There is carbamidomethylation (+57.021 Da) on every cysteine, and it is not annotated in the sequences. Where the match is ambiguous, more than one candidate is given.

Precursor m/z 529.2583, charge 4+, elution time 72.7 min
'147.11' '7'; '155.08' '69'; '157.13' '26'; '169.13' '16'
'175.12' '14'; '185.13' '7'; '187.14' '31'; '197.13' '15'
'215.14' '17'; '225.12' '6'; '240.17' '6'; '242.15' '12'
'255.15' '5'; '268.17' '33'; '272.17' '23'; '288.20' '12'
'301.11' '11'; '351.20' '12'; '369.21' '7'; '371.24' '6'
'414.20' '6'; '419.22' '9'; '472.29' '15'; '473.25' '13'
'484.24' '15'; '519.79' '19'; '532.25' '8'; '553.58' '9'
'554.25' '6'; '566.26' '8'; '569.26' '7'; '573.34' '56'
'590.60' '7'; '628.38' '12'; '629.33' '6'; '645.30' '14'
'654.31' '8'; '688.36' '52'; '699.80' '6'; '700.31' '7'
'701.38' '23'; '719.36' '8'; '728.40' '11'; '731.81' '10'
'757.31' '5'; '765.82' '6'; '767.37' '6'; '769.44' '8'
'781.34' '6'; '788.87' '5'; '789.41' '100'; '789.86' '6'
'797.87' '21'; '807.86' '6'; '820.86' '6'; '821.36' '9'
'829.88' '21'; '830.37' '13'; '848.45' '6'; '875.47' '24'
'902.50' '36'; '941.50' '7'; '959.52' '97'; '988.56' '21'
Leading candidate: LTLQPVDNSTISLQM[Oxidation]GTNK with a calcium ion in place of two protons (+37.947 Da); the site is not settled (possible)
Neutral mass: 2113.004 Da
Fragment ions: 147.11 is y1, 187.14 is a2, 197.13 is b2-H2O, 215.14 is b2, 419.22 is y4, 566.26 is y5, 731.81 is y13^2+, 781.34 is y14^2+, 797.87 is y15-CH4SO^2+, 820.86 is y15-H2O^2+, 821.36 is y15-NH3^2+, 829.88 is y15^2+

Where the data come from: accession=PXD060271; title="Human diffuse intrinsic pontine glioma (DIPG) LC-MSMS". Source organism: Homo sapiens. Digested with trypsin. The mass spectrometer used was Q Exactive HF, with HCD as the fragmentation method.